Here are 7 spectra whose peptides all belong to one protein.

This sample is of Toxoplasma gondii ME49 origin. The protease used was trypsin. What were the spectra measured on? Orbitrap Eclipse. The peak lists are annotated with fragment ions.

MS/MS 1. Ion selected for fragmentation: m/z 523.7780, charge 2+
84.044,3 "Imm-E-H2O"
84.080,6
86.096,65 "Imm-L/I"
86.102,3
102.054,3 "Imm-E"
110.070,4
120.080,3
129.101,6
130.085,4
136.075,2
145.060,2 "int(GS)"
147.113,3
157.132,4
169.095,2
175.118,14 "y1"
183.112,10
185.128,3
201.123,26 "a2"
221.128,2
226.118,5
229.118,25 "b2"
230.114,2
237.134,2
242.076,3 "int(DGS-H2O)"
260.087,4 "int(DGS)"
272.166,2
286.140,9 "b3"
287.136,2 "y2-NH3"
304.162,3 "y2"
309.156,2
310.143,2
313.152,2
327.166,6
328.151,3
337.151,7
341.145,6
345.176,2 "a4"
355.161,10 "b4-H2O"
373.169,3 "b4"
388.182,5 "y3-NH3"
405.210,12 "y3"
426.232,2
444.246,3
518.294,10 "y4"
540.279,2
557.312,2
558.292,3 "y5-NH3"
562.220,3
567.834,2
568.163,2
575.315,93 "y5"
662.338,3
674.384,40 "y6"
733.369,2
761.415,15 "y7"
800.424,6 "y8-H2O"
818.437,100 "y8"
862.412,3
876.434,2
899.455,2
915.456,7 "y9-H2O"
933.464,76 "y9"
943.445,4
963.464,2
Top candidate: LDGSVGLTER, firm

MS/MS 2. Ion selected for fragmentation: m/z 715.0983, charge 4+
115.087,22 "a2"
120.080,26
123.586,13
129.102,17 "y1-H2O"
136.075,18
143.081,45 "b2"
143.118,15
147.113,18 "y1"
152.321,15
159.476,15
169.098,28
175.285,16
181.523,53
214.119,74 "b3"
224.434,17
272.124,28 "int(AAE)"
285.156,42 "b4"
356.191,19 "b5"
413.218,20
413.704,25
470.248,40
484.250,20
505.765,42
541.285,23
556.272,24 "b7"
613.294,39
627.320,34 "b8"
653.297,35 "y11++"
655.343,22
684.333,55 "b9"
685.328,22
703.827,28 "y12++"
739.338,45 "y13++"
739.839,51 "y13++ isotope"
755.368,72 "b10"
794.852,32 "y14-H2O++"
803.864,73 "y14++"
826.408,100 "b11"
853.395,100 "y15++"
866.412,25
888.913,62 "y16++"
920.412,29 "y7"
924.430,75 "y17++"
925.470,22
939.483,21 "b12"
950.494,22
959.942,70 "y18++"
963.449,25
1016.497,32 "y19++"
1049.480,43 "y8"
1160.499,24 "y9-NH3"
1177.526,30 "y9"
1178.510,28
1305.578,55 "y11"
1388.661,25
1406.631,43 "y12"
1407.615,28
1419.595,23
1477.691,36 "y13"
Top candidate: AAAAAEAAGAALAAAVEATGAQEEEEEKEK, firm

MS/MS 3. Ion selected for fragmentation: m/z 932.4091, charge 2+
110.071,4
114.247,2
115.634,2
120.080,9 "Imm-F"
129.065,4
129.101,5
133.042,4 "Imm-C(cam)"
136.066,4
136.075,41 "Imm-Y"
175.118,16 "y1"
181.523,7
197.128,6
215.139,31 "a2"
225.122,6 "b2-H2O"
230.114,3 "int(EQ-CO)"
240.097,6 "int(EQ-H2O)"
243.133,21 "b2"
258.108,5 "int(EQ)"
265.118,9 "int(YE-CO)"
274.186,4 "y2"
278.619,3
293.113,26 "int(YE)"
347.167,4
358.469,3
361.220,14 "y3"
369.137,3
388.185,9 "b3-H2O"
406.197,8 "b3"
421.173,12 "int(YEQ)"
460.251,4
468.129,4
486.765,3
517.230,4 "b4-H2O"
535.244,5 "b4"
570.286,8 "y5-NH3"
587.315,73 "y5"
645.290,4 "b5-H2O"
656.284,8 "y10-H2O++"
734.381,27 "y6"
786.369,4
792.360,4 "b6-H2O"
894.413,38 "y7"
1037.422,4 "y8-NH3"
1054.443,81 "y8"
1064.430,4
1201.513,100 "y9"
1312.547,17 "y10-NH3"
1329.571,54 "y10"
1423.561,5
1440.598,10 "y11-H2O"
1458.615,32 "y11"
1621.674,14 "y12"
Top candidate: ELYEQFC[Carbamidomethyl]C[Carbamidomethyl]FPESVR, firm

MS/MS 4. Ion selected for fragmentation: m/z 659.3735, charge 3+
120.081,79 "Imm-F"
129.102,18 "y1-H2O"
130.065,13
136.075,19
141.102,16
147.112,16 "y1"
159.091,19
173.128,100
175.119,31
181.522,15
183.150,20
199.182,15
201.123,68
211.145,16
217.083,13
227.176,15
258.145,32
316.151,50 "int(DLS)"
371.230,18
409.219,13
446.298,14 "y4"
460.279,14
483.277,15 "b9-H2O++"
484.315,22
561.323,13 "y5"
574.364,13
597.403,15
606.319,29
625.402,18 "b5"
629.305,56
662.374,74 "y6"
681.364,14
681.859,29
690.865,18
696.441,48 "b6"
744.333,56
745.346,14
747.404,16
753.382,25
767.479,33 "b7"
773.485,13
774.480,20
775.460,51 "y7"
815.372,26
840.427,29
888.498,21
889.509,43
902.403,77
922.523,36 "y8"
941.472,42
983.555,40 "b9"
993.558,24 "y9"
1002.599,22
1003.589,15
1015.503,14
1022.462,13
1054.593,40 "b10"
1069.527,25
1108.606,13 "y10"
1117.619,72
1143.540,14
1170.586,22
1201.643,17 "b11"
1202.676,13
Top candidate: LRELLAATDAFLTDLSVK, firm

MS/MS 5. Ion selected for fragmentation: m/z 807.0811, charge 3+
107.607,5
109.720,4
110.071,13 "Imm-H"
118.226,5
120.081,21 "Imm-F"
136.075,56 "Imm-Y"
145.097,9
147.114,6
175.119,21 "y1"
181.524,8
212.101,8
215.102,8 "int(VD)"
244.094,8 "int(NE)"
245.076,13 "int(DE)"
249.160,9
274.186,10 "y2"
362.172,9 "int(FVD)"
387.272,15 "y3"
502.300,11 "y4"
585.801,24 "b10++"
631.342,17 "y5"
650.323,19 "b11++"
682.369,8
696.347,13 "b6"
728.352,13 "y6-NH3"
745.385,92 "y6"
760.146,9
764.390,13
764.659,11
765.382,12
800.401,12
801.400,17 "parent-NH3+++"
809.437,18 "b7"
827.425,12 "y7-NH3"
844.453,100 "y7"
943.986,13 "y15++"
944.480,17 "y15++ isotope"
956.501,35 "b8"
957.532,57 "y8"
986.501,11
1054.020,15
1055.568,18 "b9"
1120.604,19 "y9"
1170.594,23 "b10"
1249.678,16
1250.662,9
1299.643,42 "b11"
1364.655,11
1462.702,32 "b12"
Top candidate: IANHPYLFVDEYLVNEDLVR, firm

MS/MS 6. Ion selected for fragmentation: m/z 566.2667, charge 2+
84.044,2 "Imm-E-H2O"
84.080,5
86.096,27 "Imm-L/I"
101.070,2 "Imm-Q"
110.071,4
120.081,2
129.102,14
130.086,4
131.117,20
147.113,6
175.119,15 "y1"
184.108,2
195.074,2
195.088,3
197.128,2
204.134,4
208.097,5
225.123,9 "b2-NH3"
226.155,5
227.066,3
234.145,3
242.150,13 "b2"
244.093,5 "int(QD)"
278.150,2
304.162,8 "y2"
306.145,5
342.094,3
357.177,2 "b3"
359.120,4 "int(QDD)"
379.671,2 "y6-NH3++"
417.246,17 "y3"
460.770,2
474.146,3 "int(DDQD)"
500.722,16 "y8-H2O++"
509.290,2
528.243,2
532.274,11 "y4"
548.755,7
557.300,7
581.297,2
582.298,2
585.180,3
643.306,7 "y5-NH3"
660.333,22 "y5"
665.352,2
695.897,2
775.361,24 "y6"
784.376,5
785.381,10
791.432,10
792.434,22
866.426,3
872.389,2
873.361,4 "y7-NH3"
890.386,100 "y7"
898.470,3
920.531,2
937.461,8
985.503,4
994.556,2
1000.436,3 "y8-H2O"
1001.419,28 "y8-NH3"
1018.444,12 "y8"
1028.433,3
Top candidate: LQDDQDLER, firm

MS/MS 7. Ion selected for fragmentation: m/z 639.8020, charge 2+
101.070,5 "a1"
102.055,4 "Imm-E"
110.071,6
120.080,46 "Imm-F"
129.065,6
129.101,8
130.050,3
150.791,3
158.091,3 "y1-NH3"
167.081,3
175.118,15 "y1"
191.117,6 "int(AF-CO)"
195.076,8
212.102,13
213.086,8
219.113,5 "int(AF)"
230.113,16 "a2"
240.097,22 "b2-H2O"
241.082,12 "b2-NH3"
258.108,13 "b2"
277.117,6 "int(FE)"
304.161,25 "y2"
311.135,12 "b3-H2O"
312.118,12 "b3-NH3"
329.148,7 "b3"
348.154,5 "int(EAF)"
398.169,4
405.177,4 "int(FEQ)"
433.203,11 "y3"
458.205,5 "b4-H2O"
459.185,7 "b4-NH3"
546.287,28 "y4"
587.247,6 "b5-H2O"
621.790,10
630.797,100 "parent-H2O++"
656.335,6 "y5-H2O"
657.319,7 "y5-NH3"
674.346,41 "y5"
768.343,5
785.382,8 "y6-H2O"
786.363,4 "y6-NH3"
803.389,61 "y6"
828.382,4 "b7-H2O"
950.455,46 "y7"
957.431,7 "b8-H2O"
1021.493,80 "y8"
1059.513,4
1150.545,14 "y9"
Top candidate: QEAFEQLEER, firm

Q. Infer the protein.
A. SWI2/SNF2 Brahma-like putative (TGME49_320300, A0A125YUI6).